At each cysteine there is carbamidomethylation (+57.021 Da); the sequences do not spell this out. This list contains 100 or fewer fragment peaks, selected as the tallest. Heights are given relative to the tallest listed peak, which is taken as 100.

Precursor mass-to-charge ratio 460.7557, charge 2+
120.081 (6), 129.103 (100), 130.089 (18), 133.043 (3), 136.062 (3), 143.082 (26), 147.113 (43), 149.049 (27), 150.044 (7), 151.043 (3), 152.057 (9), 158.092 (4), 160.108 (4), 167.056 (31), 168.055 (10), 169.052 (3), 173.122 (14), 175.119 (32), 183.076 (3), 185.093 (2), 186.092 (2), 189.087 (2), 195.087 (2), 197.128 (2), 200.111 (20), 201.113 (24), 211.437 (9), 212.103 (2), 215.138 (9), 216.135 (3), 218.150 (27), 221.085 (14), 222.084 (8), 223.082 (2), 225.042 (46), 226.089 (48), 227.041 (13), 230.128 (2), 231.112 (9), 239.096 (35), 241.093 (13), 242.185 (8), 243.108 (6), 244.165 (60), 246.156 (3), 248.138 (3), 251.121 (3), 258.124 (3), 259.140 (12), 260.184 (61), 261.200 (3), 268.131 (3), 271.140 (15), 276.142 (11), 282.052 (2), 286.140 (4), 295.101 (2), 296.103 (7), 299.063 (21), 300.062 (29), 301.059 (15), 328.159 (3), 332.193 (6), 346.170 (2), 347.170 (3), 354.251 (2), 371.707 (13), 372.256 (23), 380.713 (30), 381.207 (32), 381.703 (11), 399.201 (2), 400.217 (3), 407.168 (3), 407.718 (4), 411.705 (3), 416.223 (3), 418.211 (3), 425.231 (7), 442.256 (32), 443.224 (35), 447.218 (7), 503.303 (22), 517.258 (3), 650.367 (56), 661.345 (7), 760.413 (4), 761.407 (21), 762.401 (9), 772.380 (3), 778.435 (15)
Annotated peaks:
| m/z | ion |
|---|---|
| 147.113 | y1 |
| 244.165 | y2 |
| 372.256 | y3 |
| 503.303 | y4 |
| 650.367 | y5 |
| 778.435 | y6 |
| 425.231 | y7^2 |
| 143.082 | b2 |
| 271.140 | b3 |
| 418.211 | b4 |
| 129.103 | y1-H2O |
| 354.251 | y3-H2O |
| 761.407 | y6-NH3 |
| 381.207 | y6-NH3^2 |
| 347.170 | internal AQF |
| 120.081 | Imm-F |
Match: AAQFMKPK, 0.99
Mods: none | Formula: C42H69N11O10S | Theoretical neutral mass: 919.4950 Da | Precursor error: +2.0 ppm | Intensity explained: 34% | Backbone bonds with an ion: 7 of 7 | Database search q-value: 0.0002 | Source protein: Outer membrane protein assembly factor BamE domain-containing protein (BruAb1_0788, Q57DX8) | Precursor neutral mass: 919.497 Da

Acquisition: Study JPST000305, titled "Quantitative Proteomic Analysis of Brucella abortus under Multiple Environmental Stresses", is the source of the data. Sample: Brucella abortus. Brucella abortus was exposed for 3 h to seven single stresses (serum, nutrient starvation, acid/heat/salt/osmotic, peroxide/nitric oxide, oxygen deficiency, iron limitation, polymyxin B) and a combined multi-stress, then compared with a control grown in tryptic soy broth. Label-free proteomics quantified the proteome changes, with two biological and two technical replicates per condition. Sample conditions: strain: 104-M; material: cells. Proteolytic enzyme: trypsin. Mass spectrometer used: Q Exactive.